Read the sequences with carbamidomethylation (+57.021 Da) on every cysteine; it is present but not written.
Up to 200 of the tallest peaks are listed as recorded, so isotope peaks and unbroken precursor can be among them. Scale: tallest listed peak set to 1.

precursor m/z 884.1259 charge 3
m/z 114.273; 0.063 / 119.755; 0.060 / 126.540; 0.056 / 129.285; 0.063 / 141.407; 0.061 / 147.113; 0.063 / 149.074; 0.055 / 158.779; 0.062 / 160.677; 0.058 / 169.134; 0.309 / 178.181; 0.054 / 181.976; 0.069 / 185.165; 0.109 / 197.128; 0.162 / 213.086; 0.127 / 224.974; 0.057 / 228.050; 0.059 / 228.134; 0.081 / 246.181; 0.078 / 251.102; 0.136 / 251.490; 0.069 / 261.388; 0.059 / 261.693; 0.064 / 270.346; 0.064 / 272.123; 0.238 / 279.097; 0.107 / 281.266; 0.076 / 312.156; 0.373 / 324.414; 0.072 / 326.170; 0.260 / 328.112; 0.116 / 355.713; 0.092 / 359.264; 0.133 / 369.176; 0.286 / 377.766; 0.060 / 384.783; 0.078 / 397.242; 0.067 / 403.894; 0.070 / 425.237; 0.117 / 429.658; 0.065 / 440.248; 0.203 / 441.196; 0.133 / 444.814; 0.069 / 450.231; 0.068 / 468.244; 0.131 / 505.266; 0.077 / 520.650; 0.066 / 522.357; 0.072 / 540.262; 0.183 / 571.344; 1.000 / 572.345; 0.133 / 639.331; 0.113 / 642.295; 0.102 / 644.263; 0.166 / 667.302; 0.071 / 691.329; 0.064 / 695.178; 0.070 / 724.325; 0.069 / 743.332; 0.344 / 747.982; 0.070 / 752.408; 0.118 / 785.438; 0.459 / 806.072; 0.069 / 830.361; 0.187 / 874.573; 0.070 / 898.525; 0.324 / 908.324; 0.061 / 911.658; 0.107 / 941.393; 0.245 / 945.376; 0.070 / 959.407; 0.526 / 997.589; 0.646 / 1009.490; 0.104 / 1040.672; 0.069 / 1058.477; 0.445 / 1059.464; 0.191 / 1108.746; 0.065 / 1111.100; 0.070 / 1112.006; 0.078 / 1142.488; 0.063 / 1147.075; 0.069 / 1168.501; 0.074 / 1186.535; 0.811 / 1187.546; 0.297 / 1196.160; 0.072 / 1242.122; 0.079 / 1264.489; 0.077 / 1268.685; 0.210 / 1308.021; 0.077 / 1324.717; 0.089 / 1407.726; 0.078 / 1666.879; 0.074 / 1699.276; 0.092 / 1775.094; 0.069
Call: DYIDHVSQ[Deamidated]VQPVDGVVLVDPDLVK
Match confidence: very strong
Mods: deamidation on Q8
Error: +0.8 ppm
Explained intensity: 63%
Bond coverage: 15 of 23
Protein: S-arrestin (SAG, P10523)
Neutral mass: 2649.356 Da
Order not fixed by the main ion series: D1-Y2, I3-H5, V12-V15, V18-D19, P20-D21
Peak labels: 147.11 is y1, 169.13 is int. PV-CO, 197.13 is int. PV, 213.09 is int. DP, 228.13 is int. VQ, 246.18 is y2, 251.10 is a2, 272.12 is int. VDG, 279.10 is b2, 312.16 is int. PVD, 326.17 is int. PDL, 328.11 is int. DPD, 359.26 is y3, 369.18 is int. PVDG, 425.24 is int. LVDP, 441.20 is int. DPDL, 468.24 is int. PVDGV, 571.34 is y5, 572.35 is y5 isotope, 642.30 is b11 2+, 644.26 is b5, 743.33 is b6, 785.44 is y7, 830.36 is b7, 898.53 is y8, 941.39 is b8-H2O, 959.41 is b8, 997.59 is y9, 1058.48 is b9, 1186.54 is b10, 1187.55 is b10 isotope

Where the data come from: Organism of origin: Homo sapiens. The sample: clinical group: histologically normal; time: adult; material: retina; extract: basic reversed-phase peptide fractionation; method: basic reversed-phase fractionation, LTQ Orbitrap Elite; fraction: 06. Digested with trypsin. Fragmented by HCD.